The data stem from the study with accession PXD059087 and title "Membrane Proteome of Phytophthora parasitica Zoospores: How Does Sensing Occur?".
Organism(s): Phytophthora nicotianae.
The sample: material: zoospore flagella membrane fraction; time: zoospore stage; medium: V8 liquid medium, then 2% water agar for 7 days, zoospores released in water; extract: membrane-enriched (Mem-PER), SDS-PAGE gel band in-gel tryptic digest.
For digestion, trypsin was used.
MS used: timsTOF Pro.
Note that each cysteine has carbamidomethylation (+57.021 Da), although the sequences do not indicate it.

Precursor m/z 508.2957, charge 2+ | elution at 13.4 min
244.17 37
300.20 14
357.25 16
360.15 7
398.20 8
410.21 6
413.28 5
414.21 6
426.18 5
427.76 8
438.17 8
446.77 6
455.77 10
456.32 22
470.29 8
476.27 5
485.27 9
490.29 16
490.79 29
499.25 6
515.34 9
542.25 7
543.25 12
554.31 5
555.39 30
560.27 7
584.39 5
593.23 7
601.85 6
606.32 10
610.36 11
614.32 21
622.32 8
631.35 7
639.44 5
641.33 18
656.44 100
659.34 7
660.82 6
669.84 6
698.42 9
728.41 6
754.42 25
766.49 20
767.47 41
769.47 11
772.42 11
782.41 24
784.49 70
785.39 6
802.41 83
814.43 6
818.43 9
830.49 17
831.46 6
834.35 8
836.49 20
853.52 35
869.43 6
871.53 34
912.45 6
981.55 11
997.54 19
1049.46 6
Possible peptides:
- SGSQTVVLPK (confidence 99%)
Mods: none; Chemical formula: C44H78N12O15; Theoretical neutral mass: 1014.5710 Da; Backbone bonds with an ion: 7 of 9; Stretches of unproven order: S1-G2, P9-K10
Assigned peaks: 357.25: y3, 456.32: y4, 555.39: y5, 656.44: y6, 784.49: y7, 871.53: y8, 560.27: b6, 659.34: b7, 772.42: b8, 766.49: y7-H2O, 767.47: y7-NH3, 853.52: y8-H2O, 455.77: y9-H2O++, 641.33: b7-H2O, 754.42: b8-H2O, 631.35: a7